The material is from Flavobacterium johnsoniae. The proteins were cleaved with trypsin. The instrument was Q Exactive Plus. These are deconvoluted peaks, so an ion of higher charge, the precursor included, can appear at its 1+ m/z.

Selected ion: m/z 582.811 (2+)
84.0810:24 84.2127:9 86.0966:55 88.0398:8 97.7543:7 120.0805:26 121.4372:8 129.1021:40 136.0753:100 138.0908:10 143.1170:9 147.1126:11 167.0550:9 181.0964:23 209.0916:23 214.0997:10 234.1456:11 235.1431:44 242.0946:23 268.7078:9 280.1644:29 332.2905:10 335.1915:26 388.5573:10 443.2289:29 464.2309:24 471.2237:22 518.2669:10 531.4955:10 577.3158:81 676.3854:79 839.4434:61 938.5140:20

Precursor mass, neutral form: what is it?
1163.607 Da = 2 × (m/z − 1.00728).

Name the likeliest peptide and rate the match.
EPVYVLETSK (99%)

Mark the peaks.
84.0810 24 imm(K-17)
84.2127 9 unassigned
86.0966 55 imm(L/I)
88.0398 8 unassigned
97.7543 7 unassigned
120.0805 26 unassigned
121.4372 8 unassigned
129.1021 40 y1-18
136.0753 100 imm(Y)
138.0908 10 unassigned
143.1170 9 unassigned
147.1126 11 y1
167.0550 9 unassigned
181.0964 23 unassigned
209.0916 23 b2-18
214.0997 10 unassigned
234.1456 11 y2
235.1431 44 unassigned
242.0946 23 unassigned
268.7078 9 unassigned
280.1644 29 unassigned
332.2905 10 unassigned
335.1915 26 y3
388.5573 10 unassigned
443.2289 29 unassigned
464.2309 24 y4
471.2237 22 b4-18
518.2669 10 unassigned
531.4955 10 unassigned
577.3158 81 y5
676.3854 79 y6
839.4434 61 y7
938.5140 20 y8

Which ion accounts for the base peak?
It is imm(Y) at m/z 136.0753: the immonium ion of tyrosine.

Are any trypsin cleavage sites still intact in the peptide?
Missed cleavages: none.

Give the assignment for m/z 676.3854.
Peak at m/z 676.3854, assigned y6: the last 6 residues (VLETSK), charge 1+.